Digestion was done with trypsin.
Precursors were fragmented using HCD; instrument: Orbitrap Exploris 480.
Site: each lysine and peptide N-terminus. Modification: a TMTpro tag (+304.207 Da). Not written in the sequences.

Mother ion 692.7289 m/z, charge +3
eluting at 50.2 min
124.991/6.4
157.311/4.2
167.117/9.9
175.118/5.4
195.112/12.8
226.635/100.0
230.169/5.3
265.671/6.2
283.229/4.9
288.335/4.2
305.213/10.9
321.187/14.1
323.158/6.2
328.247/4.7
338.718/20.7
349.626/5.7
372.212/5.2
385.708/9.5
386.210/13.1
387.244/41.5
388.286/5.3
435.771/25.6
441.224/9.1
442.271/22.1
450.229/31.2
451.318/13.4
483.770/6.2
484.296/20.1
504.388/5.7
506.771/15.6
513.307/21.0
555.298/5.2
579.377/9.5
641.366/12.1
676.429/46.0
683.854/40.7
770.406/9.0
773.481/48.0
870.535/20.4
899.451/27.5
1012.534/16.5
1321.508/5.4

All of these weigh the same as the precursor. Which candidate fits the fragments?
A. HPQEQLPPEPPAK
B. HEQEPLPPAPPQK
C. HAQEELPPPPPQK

C, HAQEELPPPPPQK. Per candidate, the matched b and y ions number 2 for A, 7 for B and 20 for C.

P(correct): 99%
Fragment assignments:
mz,ion
451.32,y1+
579.38,y2+
676.43,y3+
338.72,y3++
773.48,y4+
387.24,y4++
870.54,y5+
435.77,y5++
484.30,y6++
442.27,b1+
513.31,b2+
641.37,b3+
321.19,b3++
770.41,b4+
385.71,b4++
899.45,b5+
450.23,b5++
1012.53,b6+
506.77,b6++
555.30,b7++
441.22,b5-H2O++
167.12,internal-PP-CO
195.11,internal-PP
305.21,whole tag